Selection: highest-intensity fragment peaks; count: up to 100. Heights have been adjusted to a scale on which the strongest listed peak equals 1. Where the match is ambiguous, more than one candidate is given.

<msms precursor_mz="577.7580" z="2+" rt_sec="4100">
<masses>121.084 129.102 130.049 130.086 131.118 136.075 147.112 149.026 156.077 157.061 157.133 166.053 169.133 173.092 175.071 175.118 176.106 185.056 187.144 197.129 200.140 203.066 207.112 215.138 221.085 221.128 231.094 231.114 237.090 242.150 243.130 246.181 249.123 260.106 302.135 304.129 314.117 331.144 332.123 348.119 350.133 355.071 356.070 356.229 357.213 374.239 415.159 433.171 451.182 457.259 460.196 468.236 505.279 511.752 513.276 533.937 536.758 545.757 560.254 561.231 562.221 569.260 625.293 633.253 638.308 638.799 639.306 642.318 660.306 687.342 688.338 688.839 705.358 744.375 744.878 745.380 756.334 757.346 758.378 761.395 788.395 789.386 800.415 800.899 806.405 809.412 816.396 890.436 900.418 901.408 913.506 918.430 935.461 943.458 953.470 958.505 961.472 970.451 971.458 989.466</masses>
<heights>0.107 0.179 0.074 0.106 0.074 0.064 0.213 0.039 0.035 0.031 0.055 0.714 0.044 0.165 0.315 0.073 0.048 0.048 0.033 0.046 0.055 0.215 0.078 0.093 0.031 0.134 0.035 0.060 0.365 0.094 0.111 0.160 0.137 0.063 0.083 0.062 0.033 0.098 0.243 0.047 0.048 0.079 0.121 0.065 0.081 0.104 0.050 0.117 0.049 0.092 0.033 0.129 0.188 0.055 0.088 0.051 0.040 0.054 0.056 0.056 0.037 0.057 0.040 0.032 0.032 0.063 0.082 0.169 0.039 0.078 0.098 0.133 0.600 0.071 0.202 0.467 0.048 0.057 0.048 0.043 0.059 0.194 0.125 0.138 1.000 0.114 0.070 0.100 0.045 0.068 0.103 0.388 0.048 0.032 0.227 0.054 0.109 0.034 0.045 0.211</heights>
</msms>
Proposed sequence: QRIDEFEAM[Oxidation], 99%
Mods: oxidation on M9; Monoisotopic mass: 1153.5074 Da; Share of listed intensity explained: 25%; Bonds covered: 5 of 8; Neutral mass: 1153.501 Da
Marked peaks:
166.053  y1
918.430  b7
237.090  y2
989.466  b8
789.386  b6
642.318  b5
173.092  y2-64
961.472  a8
890.436  a7
513.276  b4
302.135  y3-64
901.408  b7-17
545.757  prec-64^2
348.119  y3-18
900.418  b7-18
971.458  b8-18
761.395  a6
625.293  b5-17

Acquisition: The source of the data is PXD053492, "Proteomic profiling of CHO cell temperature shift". The material is from Cricetulus griseus. Conditions of this sample: strain: CHO-K1 (monoclonal antibody producing); material: cells; medium: SFM-II; treatment: 37 °C (no shift). Digestion protease: trypsin. The measurements used Orbitrap Eclipse as the mass spectrometer and HCD for fragmentation.